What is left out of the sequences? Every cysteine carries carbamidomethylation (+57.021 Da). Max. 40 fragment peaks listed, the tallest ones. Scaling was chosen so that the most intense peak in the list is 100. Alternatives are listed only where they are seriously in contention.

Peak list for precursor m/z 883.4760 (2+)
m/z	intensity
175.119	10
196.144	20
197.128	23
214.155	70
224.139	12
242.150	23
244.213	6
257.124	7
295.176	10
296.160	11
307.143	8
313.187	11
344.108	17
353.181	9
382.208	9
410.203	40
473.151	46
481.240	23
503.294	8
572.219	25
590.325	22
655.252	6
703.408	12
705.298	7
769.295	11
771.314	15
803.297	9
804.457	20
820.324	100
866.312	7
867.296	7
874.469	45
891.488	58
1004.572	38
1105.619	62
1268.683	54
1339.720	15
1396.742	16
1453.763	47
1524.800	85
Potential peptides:
* QIAGGAYTLSTISGATVR	confident, 99%
Calculated mass: 1764.9370 Da; Share of listed intensity explained: 69%; Cleavages seen: 13 of 17; Stretches of unproven order: Q1-I2, G14-V17
Fragment annotation: 175.119 [y1], 214.155 [a2], 224.139 [b2-H2O], 242.150 [b2], 257.124 [int. AGGA], 295.176 [b3-H2O], 296.160 [b3-NH3], 313.187 [b3], 353.181 [b4-NH3], 410.203 [b5-NH3], 481.240 [b6-NH3], 503.294 [y5], 590.325 [y6], 703.408 [y7], 804.457 [y8], 874.469 [p-H2O++], 891.488 [y9], 1004.572 [y10], 1105.619 [y11], 1268.683 [y12], 1339.720 [y13], 1396.742 [y14], 1453.763 [y15], 1524.800 [y16]

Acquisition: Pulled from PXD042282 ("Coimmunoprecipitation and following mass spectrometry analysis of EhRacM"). Biological source: Entamoeba histolytica HM-1:IMSS. The sample: strain: HM-1:IMSS; material: trophozoites; genotype: empty vector (pEhEx-HA mock); treatment: DSP crosslinking; medium: BIS medium; extract: anti-HA co-immunoprecipitation eluate. Digestion was done with trypsin. Mass spectrometer used: Orbitrap Fusion Lumos.